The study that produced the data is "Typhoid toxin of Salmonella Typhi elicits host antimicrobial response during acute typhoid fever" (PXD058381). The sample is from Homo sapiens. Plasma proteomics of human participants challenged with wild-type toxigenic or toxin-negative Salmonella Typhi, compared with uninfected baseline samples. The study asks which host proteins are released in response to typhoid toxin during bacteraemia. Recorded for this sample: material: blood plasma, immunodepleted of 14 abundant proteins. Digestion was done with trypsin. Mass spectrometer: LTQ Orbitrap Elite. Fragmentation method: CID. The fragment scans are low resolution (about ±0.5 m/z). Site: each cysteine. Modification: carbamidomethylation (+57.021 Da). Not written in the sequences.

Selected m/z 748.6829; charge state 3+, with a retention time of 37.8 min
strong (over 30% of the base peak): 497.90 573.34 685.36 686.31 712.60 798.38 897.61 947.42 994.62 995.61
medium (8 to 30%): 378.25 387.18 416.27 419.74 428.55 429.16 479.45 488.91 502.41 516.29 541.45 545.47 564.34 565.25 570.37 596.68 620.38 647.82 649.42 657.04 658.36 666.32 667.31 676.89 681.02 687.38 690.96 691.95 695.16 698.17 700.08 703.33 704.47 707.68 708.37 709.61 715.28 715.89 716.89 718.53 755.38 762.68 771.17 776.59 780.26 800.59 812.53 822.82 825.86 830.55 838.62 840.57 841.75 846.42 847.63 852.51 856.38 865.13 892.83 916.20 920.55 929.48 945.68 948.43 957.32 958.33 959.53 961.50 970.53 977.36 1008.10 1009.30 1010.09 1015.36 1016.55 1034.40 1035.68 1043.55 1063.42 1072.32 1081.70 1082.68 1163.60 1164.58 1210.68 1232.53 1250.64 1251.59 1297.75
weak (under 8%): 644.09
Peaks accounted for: 570.37 -> y(5), 685.36 -> y(6) +D, 798.38 -> y(7) +I, 897.61 -> y(8) +V, 994.62 -> y(9) +P, 497.90 -> y(9)^2, 1081.70 -> y(10) +S, 541.45 -> y(10)^2, 1210.68 -> y(11) +E, 1297.75 -> y(12) +S, 649.42 -> y(12)^2, 690.96 -> y(13)^2 +T[Dehydrated], 771.17 -> y(14)^2 +C, 920.55 -> y(17)^2 +EGI, 947.42 -> b(9), 1034.40 -> b(10) +S, 1163.60 -> b(11) +E, 1250.64 -> b(12) +S, 516.29 -> b(5)-H2O, 686.31 -> b(7)-H2O, 846.42 -> b(8)-H2O, 929.48 -> b(9)-H2O, 573.34 -> b(11)-H2O^2 or b(6)-H2O, 687.38 -> b(7)-H2O M+1, 948.43 -> b(9) M+1, 995.61 -> y(9) M+1, 1251.59 -> b(12) M+1
Proposed sequence: M[Oxidation]SAVEGICT[Dehydrated]SESPVIDHQGTK
Probability correct: 0.35
Could also be: M[Oxidation]S[Dehydrated]AVEGICTSESPVIDHQGTK [0.35]; M[Oxidation]SAVE[Dehydrated]GICTSESPVIDHQGTK [0.20]; another sequence or form [0.10]
The fragments leave the site open.
Protein: Complement C5 (C5, P01031)
Protein positions: 859-879
Taxon: Homo sapiens